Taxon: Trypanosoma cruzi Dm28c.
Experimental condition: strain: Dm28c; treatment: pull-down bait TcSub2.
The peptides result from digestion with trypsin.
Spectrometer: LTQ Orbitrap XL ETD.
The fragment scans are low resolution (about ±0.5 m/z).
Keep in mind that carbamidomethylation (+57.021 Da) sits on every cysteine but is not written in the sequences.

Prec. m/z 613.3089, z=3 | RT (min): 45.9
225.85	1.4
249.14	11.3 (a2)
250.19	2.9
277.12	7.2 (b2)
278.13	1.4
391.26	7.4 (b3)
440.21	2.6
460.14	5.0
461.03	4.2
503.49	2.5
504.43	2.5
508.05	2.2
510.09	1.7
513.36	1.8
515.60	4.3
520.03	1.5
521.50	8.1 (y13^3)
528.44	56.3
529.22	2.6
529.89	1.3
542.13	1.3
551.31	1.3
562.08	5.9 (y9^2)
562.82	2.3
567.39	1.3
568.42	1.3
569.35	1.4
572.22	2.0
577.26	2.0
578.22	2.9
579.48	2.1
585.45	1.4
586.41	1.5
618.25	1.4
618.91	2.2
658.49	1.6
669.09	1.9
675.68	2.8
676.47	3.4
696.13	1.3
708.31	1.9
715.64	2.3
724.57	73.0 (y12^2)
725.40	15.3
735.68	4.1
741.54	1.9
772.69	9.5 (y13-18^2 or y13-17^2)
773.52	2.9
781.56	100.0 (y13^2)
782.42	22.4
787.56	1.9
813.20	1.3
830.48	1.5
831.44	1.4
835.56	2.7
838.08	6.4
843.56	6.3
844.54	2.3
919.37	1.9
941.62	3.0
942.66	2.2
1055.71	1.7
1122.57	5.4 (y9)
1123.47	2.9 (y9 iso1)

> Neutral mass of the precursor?
1836.905 Da [(m/z − 1.00728) × 3].

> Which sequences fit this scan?
YLNPDIPHTNSYYLK
Confidence in the match: 99%

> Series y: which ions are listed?
y9, y12 and y13.